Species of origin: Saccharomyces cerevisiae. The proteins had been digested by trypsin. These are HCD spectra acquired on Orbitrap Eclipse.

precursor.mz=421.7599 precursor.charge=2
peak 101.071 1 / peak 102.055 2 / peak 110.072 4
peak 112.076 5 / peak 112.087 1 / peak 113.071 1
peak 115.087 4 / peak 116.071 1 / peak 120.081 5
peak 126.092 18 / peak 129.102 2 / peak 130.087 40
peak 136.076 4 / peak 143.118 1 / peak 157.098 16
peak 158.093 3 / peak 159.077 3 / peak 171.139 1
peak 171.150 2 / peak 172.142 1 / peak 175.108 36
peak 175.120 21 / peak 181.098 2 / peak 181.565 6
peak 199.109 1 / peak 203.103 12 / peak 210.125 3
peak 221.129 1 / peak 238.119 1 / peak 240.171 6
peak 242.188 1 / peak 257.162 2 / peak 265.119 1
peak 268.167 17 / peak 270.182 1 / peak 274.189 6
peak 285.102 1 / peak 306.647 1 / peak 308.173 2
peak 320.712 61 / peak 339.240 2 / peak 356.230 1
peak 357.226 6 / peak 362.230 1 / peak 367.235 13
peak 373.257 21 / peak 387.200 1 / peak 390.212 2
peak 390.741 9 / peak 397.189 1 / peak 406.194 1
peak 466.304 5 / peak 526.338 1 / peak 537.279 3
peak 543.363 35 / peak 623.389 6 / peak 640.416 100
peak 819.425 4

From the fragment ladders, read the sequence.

The precursor appears at m/z 421.7599 with charge 2+; its neutral mass is 841.505 Da.

y series, read from the C-terminus, starting from water plus a proton (19.018):
y1 175.120: +156.102 = R
y2 274.189: +99.069 = V
y3 373.257: +99.068 = V
y? 543.363: +170.106 = possibly A + V, or G + L/I
y? 640.416: +97.053 = P
Step from the final y ion to the whole peptide (MH+): 202.10 = possibly A + M, or T + T

The steps fix [202.10 Da]P[170.106 Da]VVR, where a mass stands for residues that they leave open.

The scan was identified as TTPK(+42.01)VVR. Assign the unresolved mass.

The gap of 202.10 is TT, calculated 202.095.
The gap of 170.106 is K(+42.01), calculated 170.106.
Total: 841.502 Da calculated, 841.505 Da from the precursor.

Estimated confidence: 0.99
Explained peaks: 640.416 [y5+], 320.712 [y5++], 175.108 [a2+], 543.363 [y4+], 175.120 [y1+], 373.257 [y3+], 126.092 [imm(K(ac)-NH3)], 268.167 [int PK(+42.01)], 367.235 [int PK(+42.01)V], 203.103 [b2+], 274.189 [y2+], 623.389 [y5-NH3+], 240.171 [int PK(+42.01)-CO], 466.304 [int PK(+42.01)VV], 158.093 [y1-NH3+], 181.098 [int TP-H2O], 257.162 [y2-NH3+], 199.109 [int TP], 356.230 [y3-NH3+], 270.182 [int K(+42.01)V], 362.230 [y6-H2O++], 526.338 [y4-NH3+], 242.188 [int K(+42.01)V-CO], 112.087 [imm(R-NH3)], 143.118 [imm(K(ac))]